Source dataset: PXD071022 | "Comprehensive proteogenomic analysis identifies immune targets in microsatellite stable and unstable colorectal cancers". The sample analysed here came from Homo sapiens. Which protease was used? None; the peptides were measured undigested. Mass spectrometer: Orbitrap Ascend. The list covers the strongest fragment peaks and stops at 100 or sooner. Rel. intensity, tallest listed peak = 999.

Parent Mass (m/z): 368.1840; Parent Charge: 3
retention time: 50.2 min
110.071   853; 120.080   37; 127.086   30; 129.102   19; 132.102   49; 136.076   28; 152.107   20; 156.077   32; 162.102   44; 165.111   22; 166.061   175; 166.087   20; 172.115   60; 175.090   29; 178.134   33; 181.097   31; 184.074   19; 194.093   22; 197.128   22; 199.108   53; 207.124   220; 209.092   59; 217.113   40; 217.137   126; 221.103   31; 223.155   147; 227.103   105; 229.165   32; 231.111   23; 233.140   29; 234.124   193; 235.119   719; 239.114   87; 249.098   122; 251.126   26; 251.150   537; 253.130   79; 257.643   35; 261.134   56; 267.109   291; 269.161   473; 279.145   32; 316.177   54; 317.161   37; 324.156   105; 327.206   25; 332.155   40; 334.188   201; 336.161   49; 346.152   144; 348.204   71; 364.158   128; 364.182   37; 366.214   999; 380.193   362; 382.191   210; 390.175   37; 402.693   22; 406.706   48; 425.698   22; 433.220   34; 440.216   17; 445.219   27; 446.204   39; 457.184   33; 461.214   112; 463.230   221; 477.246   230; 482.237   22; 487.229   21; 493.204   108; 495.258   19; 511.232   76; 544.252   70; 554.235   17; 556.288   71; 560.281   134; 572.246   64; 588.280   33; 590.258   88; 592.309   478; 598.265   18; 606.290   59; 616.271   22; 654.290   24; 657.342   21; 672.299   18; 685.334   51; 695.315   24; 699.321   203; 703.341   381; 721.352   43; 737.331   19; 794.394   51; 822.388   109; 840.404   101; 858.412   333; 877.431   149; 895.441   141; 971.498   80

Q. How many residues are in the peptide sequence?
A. 9 residues long.

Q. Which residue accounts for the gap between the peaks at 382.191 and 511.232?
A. Gap: 129.041 | Match: glutamate (E) | Residue mass: 129.043

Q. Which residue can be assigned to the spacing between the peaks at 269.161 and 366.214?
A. The step is 97.053; proline (P) has residue mass 97.053 and matches it.

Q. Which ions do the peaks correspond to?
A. 110.07: imm. H, 132.10: y1, 217.14: a2, 251.15: y2-H2O, 269.16: y2, 324.16: internal PEP, 348.20: y3-H2O, 364.18: b3-H2O, 366.21: y3, 380.19: internal IHE, 382.19: b3, 461.21: internal PEPH, 477.25: y4-H2O, 493.20: internal HEPE, 495.26: y4, 511.23: b4, 592.31: y5, 703.34: y6-H2O, 721.35: y6, 737.33: b6, 840.40: y7-H2O, 858.41: y7, 971.50: y8

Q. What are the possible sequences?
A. {"MIHEPEPHI": "99%"}

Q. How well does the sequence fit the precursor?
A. Calc. m/z 368.1832, error +2.2 ppm.

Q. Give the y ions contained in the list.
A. y1, y2, y3, y4, y5, y6, y7 and y8.